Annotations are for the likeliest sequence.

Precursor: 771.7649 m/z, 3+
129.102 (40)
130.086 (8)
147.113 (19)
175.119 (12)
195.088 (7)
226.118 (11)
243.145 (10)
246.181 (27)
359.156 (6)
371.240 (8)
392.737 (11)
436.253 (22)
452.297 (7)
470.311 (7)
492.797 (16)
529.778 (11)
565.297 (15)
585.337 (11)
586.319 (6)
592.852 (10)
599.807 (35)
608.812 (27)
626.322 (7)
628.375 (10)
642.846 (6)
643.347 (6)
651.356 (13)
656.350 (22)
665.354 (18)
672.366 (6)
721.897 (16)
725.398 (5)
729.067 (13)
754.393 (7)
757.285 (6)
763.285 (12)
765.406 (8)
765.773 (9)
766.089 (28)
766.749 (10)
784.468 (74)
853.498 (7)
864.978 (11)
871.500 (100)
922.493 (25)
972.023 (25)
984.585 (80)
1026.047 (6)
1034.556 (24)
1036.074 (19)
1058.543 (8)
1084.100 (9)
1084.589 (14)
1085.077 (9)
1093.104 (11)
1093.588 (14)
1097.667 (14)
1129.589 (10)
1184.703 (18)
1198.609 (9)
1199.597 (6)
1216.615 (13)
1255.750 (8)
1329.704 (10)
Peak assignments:
147.113 y1
246.181 y2
784.468 y7
392.737 y7++
871.500 y8
436.253 y8++
984.585 y9
492.797 y9++
1097.667 y10
1184.703 y11
592.852 y11++
1255.750 y12
628.375 y12++
864.978 y17++
922.493 y18++
972.023 y19++
1036.074 y20++
1093.104 y21++
729.067 y21+++
243.145 b2
371.240 b3
470.311 b4
585.337 b5
672.366 b6
1058.543 b10
529.778 b10++
1129.589 b11
565.297 b11++
1216.615 b12
608.812 b12++
1329.704 b13
665.354 b13++
721.897 b14++
765.406 b15++
1034.556 b20++
1084.100 b21++
129.102 y1-H2O
130.086 y1-NH3
853.498 y8-H2O
1084.589 y21-NH3++
226.118 b2-NH3
452.297 b4-H2O
1198.609 b12-H2O
1199.597 b12-NH3
599.807 b12-H2O++
656.350 b13-H2O++
1026.047 b20-NH3++
766.089 precursor-NH3+++
359.156 internal-TGEA
Interpretation: KNKVDSVTGEASIISPGRVEVK [high, 99%]
Error: +1.3 ppm | Intensity explained: 88% | Backbone bonds with an ion: 14 of 21 | Protein: Dihydrolipoyl dehydrogenase (Amuc_1689, B2UM63) | Position in protein: 103-124 | Neutral mass: 2312.273 Da | Order taken from the database: V7-E10, P16-E20

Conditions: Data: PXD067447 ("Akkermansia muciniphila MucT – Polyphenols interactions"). Organism: Akkermansia muciniphila ATCC BAA-835. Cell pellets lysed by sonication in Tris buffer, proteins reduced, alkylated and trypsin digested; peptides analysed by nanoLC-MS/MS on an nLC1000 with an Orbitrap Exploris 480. Sample conditions: strain: MucT (ATCC BAA-835); material: cells; medium: basal medium; treatment: vehicle control; time: 21 h. Proteins were proteolysed with trypsin. Peptides were fragmented with HCD and the spectra were recorded on Orbitrap Exploris 480.